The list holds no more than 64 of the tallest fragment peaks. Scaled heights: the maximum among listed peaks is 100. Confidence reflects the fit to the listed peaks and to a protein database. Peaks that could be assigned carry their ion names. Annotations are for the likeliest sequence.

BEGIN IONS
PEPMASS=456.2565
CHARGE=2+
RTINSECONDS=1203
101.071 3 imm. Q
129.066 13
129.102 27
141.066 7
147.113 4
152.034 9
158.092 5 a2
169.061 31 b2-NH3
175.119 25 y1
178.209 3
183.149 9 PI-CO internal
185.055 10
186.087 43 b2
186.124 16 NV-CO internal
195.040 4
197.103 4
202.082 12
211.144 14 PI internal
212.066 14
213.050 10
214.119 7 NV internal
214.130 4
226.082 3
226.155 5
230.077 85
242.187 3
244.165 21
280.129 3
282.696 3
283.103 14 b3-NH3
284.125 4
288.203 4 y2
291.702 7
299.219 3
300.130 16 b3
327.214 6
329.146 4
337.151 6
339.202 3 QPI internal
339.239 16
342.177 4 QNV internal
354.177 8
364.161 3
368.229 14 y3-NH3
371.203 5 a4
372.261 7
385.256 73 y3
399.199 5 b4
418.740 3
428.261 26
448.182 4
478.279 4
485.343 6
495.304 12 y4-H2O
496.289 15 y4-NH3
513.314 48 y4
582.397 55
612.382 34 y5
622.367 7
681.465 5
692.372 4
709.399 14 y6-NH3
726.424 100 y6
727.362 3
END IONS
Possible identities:
- GQNVQPIR [high]
Elemental formula: C38H66N14O12
Error: -0.0 ppm
Share of listed intensity explained: 55%
Cleavages seen: 6 of 7
Species: Flavobacterium johnsoniae
Order taken from the database: G1-Q2
Apparently also in the isolation window: DNVPLKPK, 2+, precursor 455.77. Ions: 147.113 y1; 230.077 b2; 244.165 y2; 329.146 b3; 372.261 y3; 485.343 y4; 582.397 y5; 681.465 y6

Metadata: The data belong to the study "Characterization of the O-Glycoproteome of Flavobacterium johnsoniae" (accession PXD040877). Species sampled: Flavobacterium johnsoniae UW101. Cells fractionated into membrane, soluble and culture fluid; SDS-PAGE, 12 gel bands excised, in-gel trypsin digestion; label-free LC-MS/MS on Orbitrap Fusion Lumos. Experimental condition: strain: UW101; extract: SDS-PAGE gel bands, trypsin digest. Cleaved with trypsin. Mass spectrometer: Orbitrap Fusion Lumos.